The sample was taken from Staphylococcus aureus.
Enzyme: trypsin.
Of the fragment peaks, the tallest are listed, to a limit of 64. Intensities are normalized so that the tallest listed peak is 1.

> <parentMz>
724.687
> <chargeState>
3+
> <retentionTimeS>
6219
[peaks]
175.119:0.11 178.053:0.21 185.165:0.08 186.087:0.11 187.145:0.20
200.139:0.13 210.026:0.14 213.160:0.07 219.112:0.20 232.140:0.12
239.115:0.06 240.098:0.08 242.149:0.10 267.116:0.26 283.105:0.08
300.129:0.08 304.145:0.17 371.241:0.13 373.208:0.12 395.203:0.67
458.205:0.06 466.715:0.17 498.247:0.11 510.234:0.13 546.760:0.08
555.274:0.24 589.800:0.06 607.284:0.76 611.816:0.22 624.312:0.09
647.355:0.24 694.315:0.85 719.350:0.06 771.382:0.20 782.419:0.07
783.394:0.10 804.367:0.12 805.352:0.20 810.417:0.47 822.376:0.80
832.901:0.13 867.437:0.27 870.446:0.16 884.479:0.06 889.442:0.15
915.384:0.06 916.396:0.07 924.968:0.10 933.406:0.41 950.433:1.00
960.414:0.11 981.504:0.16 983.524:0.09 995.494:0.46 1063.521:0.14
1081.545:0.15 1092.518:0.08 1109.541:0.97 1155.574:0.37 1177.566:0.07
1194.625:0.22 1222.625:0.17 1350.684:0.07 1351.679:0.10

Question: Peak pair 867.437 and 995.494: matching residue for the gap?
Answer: Difference 128.057, in line with glutamine (Q) (residue mass 128.059).

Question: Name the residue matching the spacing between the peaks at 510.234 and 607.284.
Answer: Difference 97.050, in line with proline (P) (residue mass 97.053).

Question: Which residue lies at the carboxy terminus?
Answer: R = arginine.

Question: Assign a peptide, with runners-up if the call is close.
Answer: TLREFYGQNIQQSPDYGR, 99%

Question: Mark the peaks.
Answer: 175.119 y1, 232.140 y2, 395.203 y3, 510.234 y4, 607.284 y5, 304.145 y5(2+), 694.315 y6, 822.376 y7, 950.433 y8, 1063.521 y9, 1177.566 y10, 371.241 b3, 647.355 b5, 810.417 b6, 867.437 b7, 995.494 b8, 498.247 b8(2+), 1109.541 b9, 555.274 b9(2+), 1222.625 b10, 611.816 b10(2+), 1350.684 b11, 783.394 b13(2+), 889.442 b15(2+), 804.367 y7-18, 805.352 y7-17, 933.406 y8-17, 466.715 y8-18(2+), 1092.518 b9-17, 546.760 b9-17(2+), 187.145 a2, 782.419 a6, 1081.545 a9, 1194.625 a10, 186.087 internal GQ, 242.149 internal IQ, 300.129 internal GQN, 1351.679 b11 iso1

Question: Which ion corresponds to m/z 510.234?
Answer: The peak at m/z 510.234 comes from y4, that is, the last 4 residues (DYGR), charge 1+.